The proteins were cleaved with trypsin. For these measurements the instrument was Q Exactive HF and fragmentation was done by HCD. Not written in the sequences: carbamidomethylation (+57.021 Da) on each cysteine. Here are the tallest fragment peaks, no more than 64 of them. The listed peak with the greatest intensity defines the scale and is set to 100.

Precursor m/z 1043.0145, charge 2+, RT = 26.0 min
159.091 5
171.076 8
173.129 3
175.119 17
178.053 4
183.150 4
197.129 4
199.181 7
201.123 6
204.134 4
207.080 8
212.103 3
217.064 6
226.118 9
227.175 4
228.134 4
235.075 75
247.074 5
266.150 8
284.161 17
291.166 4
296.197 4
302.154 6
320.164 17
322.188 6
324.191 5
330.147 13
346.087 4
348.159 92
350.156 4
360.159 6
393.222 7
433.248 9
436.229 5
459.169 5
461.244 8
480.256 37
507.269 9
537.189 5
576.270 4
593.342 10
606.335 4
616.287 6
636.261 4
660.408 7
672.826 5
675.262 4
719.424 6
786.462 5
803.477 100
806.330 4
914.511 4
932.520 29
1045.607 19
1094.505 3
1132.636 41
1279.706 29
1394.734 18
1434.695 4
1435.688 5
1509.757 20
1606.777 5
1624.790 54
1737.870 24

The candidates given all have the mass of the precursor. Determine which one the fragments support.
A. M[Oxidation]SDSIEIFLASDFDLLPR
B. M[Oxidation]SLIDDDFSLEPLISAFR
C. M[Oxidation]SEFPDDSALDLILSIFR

The answer is B, M[Oxidation]SLIDDDFSLEPLISAFR. Matching the b and y ions to the spectrum gives 2 for A, 19 for B and 3 for C.

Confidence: 99%
Assignments: [(171.076, "b2-CH4SO"), (173.129, "internal SL-CO"), (175.119, "y1"), (199.181, "internal LI-CO"), (201.123, "internal SL"), (207.080, "a2"), (217.064, "b2-H2O"), (227.175, "internal LI"), (235.075, "b2"), (284.161, "b3-CH4SO"), (320.164, "a3"), (322.188, "y2"), (330.147, "b3-H2O"), (346.087, "internal DDD"), (348.159, "b3"), (393.222, "y3"), (433.248, "a4"), (459.169, "internal IDDD"), (461.244, "b4"), (480.256, "y4"), (576.270, "b5"), (593.342, "y5"), (803.477, "y7"), (806.330, "b7"), (914.511, "y8-H2O"), (932.520, "y8"), (1045.607, "y9"), (1132.636, "y10"), (1279.706, "y11"), (1394.734, "y12"), (1509.757, "y13"), (1606.777, "y14-H2O"), (1624.790, "y14"), (1737.870, "y15")]